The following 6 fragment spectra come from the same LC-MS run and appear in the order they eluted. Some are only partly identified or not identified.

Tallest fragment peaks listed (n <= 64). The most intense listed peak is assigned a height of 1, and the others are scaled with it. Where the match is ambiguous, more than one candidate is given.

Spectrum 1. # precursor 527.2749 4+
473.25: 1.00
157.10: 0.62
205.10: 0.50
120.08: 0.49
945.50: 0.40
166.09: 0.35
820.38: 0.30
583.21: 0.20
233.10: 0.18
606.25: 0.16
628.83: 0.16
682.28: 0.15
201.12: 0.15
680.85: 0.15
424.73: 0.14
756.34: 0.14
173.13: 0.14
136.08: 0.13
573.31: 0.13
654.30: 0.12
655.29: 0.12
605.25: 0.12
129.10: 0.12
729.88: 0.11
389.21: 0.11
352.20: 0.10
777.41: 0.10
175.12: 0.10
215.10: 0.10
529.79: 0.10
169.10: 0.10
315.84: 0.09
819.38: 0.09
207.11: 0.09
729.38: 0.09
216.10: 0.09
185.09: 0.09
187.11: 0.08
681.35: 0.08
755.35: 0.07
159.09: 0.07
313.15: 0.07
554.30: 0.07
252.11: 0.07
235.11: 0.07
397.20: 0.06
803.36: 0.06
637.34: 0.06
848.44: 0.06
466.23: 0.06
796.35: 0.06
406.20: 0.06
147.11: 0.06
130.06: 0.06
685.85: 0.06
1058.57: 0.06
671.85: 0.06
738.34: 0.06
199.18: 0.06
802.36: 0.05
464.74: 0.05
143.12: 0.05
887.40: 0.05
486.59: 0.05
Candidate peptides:
* VDLSFSPSQSLPASH[+57.0215]AHLR (less likely)
* VDLSFSPSQSLPASHAH[+57.0215]LR (less likely)
Positional isomers that this scan does not fully resolve.
Annotated peaks, taking the likeliest candidate: imm. F = 120.08, int(SP-CO) = 157.10, int(PA) = 169.10, int(LS-CO) = 173.13, y1 = 175.12, int(SP) = 185.09, a2 = 187.11, int(LS) = 201.12, int(SF-CO) = 207.11, b2 = 215.10, int(SQ) = 216.10, int(SF) = 235.11, int(PSQ) = 313.15, y8 3+ = 315.84, y6 2+ = 389.21, b4-H2O = 397.20, y7 2+ = 424.73, y8-NH3 2+ = 464.74, y8 2+ = 473.25, y13 3+ = 486.59, y9 2+ = 529.79, y10 2+ = 573.31, y11-NH3 2+ = 628.83, y11 2+ = 637.34, y12-H2O 2+ = 671.85, y12 2+ = 680.85, y13 2+ = 729.38, y13 2+ iso1 = 729.88, y6 = 777.41, y7 = 848.44, y8 = 945.50, y9 = 1058.57

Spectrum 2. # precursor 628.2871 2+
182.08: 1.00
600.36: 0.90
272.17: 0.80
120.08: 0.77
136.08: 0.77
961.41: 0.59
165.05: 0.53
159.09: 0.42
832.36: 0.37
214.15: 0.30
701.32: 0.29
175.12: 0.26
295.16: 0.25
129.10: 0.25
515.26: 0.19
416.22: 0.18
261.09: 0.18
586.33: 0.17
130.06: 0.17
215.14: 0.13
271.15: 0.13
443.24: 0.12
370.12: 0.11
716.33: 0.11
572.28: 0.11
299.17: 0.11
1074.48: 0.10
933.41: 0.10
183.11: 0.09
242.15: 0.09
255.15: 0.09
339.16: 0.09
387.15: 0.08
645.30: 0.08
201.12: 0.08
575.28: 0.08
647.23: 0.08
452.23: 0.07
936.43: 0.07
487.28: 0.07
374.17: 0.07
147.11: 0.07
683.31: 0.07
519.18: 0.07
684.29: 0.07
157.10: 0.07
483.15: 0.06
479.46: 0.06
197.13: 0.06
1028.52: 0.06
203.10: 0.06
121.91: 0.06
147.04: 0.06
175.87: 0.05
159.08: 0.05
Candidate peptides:
* KWQEEMELY (almost certain)
Theoretical neutral mass: 1254.5591 Da
Error: +0.5 ppm
Bonds covered: 6 of 8
From protein: Apolipoprotein A-I (APOA1, P02647)
Cleavage: one end was not made by the enzyme
Stretches of unproven order: K1-Q3
Annotated peaks: imm. Y = 136.08, imm. W = 159.09, y1 = 182.08, y2 = 295.16, int(MEL) = 374.17, int(QEE) = 387.15, b3 = 443.24, int(EEME) = 519.18, b4 = 572.28, b5-H2O = 683.31, y5 = 684.29, b5 = 701.32, b6 = 832.36, a7 = 933.41, b7 = 961.41, b8 = 1074.48

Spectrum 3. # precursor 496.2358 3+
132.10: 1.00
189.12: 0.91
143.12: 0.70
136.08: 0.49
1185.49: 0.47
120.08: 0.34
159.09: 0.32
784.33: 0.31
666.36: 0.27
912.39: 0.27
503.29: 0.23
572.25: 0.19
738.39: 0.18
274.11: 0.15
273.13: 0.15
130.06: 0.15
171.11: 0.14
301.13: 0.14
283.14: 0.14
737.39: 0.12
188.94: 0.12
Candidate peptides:
* NWRDPDQTDGLGL (almost certain)
Theoretical neutral mass: 1485.6848 Da
Error: +0.5 ppm
Bonds covered: 7 of 12
From protein: Gelsolin (GSN, P06396)
Cleavage: one end was not made by the enzyme
Stretches of unproven order: N1-W2, R3-D4, P5-D6, T8-G10
Annotated peaks: y1 = 132.10, imm. W = 159.09, y2-H2O = 171.11, y2 = 189.12, a2 = 273.13, int(TDG) = 274.11, b2 = 301.13, b4 = 572.25, b6 = 784.33, b7 = 912.39, b10 = 1185.49

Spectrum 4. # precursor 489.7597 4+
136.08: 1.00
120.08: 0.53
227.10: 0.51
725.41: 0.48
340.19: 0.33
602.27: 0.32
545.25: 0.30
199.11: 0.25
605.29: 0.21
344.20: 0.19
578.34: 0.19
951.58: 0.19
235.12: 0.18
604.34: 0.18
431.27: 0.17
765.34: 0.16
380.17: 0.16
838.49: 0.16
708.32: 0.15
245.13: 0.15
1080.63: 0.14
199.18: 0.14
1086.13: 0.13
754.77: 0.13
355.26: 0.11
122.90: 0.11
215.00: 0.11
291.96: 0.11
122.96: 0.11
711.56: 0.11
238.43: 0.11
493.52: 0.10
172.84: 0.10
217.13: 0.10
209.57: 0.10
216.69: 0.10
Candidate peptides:
* HPYFYAPELLFFAK[+57.0215]R (more likely than not)
Annotated peaks: imm. F = 120.08, imm. Y = 136.08, int(PE-CO) = 199.11, int(PE) = 227.10, b2 = 235.12, int(PEL) = 340.19, b3-H2O = 380.17, y3 = 431.27, b4 = 545.25, y4 = 578.34, b5 = 708.32, y5 = 725.41, y6 = 838.49, y7 = 951.58, y8 = 1080.63

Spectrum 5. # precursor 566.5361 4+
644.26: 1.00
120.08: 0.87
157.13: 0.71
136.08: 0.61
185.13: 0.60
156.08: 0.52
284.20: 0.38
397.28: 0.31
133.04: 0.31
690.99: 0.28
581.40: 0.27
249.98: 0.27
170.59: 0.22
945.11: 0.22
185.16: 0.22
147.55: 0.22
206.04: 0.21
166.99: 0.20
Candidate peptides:
* ALVLIAFAQYLQQC[+57.0215]PFEDH (highly likely)
Theoretical neutral mass: 2262.1143 Da
Error: +0.4 ppm
Bonds covered: 6 of 18
From protein: Albumin (ALB, P02768)
Cleavage: one end was not made by the enzyme
Stretches of unproven order: A1-L2, I5-A6, F7-C14, P15-D18
Annotated peaks: imm. F = 120.08, imm. C(cam) = 133.04, imm. Y = 136.08, y1 = 156.08, a2 = 157.13, b2 = 185.13, b3 = 284.20, b4 = 397.28, b6 = 581.40, y5 = 644.26

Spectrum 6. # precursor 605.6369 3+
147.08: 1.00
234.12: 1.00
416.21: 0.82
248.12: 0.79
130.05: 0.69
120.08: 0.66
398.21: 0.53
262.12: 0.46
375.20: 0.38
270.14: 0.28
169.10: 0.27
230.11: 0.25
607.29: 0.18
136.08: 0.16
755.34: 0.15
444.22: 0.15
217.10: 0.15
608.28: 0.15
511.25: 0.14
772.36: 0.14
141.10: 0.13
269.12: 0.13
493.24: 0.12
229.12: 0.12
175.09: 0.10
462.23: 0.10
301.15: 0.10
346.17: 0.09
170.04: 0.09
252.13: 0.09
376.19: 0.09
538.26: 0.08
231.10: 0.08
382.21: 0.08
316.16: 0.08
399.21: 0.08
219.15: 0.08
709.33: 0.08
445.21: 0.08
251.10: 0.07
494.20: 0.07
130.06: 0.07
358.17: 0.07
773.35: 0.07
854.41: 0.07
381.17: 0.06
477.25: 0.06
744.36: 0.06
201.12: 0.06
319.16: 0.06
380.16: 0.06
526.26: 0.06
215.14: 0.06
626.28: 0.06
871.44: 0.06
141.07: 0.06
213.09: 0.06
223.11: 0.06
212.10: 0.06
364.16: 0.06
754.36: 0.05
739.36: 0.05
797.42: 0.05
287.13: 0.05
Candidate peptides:
* NFLSYFVELGTQPATQ (almost certain)
Theoretical neutral mass: 1813.8887 Da
Error: +0.1 ppm
Bonds covered: 8 of 15
From protein: Apolipoprotein A-II (APOA2, P02652)
Cleavage: one end was not made by the enzyme
Stretches of unproven order: N1-F2, Y5-F6, V7-Q12
Annotated peaks: imm. F = 120.08, y1-NH3 = 130.05, imm. Y = 136.08, int(PA-CO) = 141.10, y1 = 147.08, int(PA) = 169.10, int(LS) = 201.12, int(SY-CO) = 223.11, int(VE) = 229.12, y2-H2O = 230.11, y2-NH3 = 231.10, a2 = 234.12, y2 = 248.12, int(SY) = 251.10, int(PAT-H2O) = 252.13, b2 = 262.12, int(GTQ-H2O) = 269.12, int(PAT) = 270.14, int(GTQ) = 287.13, y3-H2O = 301.15, y3 = 319.16, b3-NH3 = 358.17, b3 = 375.20, y4 = 416.21, b4-H2O = 444.22, b4 = 462.23, int(FLSY) = 511.25, y5-H2O = 526.26, b5-H2O = 607.29, b6-H2O = 754.36, b6-NH3 = 755.34, b6 = 772.36, y8-H2O = 797.42, b7-NH3 = 854.41

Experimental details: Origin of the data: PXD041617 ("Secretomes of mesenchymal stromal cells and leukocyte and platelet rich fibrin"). organism=Homo sapiens. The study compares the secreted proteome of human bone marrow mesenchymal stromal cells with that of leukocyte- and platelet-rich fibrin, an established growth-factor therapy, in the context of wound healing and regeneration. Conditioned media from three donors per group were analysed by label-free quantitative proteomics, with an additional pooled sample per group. Conditioned media (48 h supplement-free culture or L-PRF), 3 kDa ultrafiltration, BCA assay, 10 µg protein trypsin digested; 0.5 µg peptides on Ultimate 3000 nano-LC with Orbitrap Exploris 480, label-free quantitation. The sample: material: L-PRF conditioned medium; extract: conditioned medium, 3 kDa ultrafiltration. Digestion was done with trypsin. Tandem mass spectra were obtained by HCD.